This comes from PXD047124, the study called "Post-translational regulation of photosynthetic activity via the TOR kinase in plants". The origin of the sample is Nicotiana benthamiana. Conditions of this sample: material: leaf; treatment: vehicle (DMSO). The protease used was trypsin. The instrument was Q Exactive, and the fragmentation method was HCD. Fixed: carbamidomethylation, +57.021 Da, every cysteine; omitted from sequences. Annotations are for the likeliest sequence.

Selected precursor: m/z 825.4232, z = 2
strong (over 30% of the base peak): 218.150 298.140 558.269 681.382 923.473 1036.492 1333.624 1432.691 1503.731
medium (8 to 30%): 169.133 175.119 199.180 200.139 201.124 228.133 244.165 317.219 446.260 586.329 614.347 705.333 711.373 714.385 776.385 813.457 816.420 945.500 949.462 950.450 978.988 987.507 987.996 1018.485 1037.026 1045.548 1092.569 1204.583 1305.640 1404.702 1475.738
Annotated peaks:
* 200.139 = y2-H2O
* 201.124 = y2-NH3
* 218.150 = y2
* 298.140 = int(PAE)
* 317.219 = y3
* 446.260 = y4
* 558.269 = b4
* 614.347 = y6
* 681.382 = y12++
* 705.333 = b5
* 816.420 = p-H2O++
* 945.500 = y9
* 949.462 = b7
* 1018.485 = b8-H2O
* 1036.492 = b8
* 1092.569 = y10
* 1204.583 = b10
* 1333.624 = b11
* 1404.702 = a12
* 1432.691 = b12
* 1475.738 = a13
* 1503.731 = b13
Leading candidate: [Acetyl]-MDLRFPFSPAEVAK - firm, 99%
Molecular formula: C76H116N18O21S
Calculated mass: 1648.8283 Da
Matched intensity: 70%
Backbone bonds with an ion: 9 of 13
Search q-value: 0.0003